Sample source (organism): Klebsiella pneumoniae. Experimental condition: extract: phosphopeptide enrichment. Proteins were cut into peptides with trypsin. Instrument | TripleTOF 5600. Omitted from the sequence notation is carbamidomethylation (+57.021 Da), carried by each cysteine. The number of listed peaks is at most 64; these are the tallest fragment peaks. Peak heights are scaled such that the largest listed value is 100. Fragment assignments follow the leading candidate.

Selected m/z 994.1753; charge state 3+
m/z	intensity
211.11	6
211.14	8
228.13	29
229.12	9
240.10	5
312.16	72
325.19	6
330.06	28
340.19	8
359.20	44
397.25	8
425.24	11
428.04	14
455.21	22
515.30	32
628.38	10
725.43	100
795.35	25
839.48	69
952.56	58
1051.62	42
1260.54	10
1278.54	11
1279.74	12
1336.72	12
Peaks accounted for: 725.43 y7+, 312.16 internal PVD, 839.48 y8+, 952.56 y9+, 359.20 y3+, 1051.62 y10+, 515.30 y5+, 228.13 b2+, 1279.74 y12+, 425.24 internal PVDI, 628.38 y6+, 229.12 internal DI, 211.14 internal PI, 340.19 internal PIE, 325.19 b3+, 211.11 b2-NH3+
Call: INPIEDMPHDANGTPVDIVLNPLGVPSR, probability 90%
PTMs: none
Calculated mass: 2979.5124 Da
Precursor mass error: -2.8 ppm
Matched intensity: 79%
Bonds covered: 10 of 27
From protein: DNA-directed RNA polymerase subunit beta (rpoB, A6TGP0)
Position in protein: 1079-1106
Neutral mass: 2979.504 Da